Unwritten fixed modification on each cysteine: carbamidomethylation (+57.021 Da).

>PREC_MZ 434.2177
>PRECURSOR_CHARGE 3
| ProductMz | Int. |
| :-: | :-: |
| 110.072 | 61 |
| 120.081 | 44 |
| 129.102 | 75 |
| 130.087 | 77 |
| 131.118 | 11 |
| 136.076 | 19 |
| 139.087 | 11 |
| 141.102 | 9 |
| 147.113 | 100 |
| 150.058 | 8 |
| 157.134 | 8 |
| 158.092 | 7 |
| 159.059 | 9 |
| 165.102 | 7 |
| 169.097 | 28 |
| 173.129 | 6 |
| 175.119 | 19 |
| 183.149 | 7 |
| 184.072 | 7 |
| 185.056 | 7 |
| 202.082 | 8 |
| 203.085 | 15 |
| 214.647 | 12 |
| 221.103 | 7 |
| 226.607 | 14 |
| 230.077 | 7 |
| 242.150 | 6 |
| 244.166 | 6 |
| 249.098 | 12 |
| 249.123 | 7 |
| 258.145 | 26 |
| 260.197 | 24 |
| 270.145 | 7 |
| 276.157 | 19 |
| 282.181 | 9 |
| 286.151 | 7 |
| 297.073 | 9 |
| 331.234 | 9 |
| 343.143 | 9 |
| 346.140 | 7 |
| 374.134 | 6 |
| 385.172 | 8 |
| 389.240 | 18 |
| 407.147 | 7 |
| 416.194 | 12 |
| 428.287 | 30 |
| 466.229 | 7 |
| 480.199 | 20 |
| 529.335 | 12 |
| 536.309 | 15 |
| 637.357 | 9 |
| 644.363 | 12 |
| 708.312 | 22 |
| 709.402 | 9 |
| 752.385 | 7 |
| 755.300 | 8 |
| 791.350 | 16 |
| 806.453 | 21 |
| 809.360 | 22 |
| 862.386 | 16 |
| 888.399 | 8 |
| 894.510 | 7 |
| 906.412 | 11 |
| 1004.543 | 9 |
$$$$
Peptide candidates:
- M(ox)MQHLDTPAIK 0.55
- MM(ox)QHLDTPAIK 0.40
Protein: ER membrane protein complex subunit 8/9 homolog (LOC118272549, A0A2H1VL28); Residues: 127-137; Organism: Spodoptera frugiperda; Measured neutral mass: 1299.631 Da
Peak annotations for the leading candidate: 110.072 immonium H, 129.102 y1-H2O, 130.087 y1-NH3, 147.113 y1, 214.647 y4++, 260.197 y2, 270.145 TPA internal, 282.181 PAI internal, 331.234 y3, 343.143 b3-CH4SO, 385.172 DTPA internal, 428.287 y4, 480.199 b4-CH4SO, 529.335 y5, 644.363 y6, 708.312 b6-CH4SO, 809.360 b7-CH4SO, 894.510 y8, 906.412 b8-CH4SO

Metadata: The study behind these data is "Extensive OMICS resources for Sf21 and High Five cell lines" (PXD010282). The study's record names Spodoptera frugiperda and Trichoplusia ni. Experimental condition: strain: Sf21; material: cells; extract: tryptic peptides, high pH reversed-phase prefractionated; method: MaxQuant Andromeda peak list, HCD FTMS. Enzymatic digestion was performed using trypsin. These are deconvoluted peaks, so an ion of higher charge, the precursor included, can appear at its 1+ m/z.